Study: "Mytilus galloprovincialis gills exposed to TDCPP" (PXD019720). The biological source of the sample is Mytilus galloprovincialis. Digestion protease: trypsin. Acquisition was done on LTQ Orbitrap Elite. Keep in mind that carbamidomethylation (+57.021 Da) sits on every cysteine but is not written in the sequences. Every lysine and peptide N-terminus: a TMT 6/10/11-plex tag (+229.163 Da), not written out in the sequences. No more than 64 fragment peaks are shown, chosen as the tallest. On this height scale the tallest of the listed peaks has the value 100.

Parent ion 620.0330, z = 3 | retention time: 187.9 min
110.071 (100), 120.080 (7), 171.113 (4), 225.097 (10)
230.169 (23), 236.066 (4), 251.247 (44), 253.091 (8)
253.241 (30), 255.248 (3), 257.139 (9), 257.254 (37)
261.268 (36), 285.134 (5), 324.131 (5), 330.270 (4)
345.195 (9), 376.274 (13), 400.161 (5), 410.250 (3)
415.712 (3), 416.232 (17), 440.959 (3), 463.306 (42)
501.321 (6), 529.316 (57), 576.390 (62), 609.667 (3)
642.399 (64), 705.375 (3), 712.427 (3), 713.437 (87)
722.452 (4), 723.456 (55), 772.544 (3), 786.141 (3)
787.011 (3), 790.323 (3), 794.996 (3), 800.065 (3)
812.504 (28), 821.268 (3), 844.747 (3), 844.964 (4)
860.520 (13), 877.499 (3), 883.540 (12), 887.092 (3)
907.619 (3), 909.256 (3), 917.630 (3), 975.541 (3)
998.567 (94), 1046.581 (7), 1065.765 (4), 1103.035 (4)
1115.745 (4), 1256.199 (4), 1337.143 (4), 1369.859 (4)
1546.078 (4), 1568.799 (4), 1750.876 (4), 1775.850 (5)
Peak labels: immonium H (110.071); immonium F (120.080); internal-AV (171.113); internal-DH-CO (225.097); whole tag (230.169); internal-DH (253.091); internal-HF-CO (257.139); internal-HF (285.134); internal-ADH (324.131); b1 (345.195); y1 (376.274); internal-DHF (400.161); b2 (416.232); y2 (463.306); a3 (501.321); b3 (529.316); y3 (576.390); b4 (642.399); b5 (713.437); y4 (723.456); b6 (812.504); y5 (860.520); b7 (883.540); y6 (975.541); b8 (998.567); y7 (1046.581)
Likeliest peptide: DALIAVADHFLSK - near certain
Elemental formula: C80[13C]8H142N18[15N]2O23; Monoisotopic mass: 1857.0766 Da; Precursor error: +0.3 ppm; Explained intensity: 74%; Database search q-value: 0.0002; Protein: Dynein heavy chain, axonemal (MGAL_10B002493, A0A8B6FN07); Location: 2461-2473; Species: Mytilus galloprovincialis; Neutral mass: 1857.077 Da; Order taken from the database: none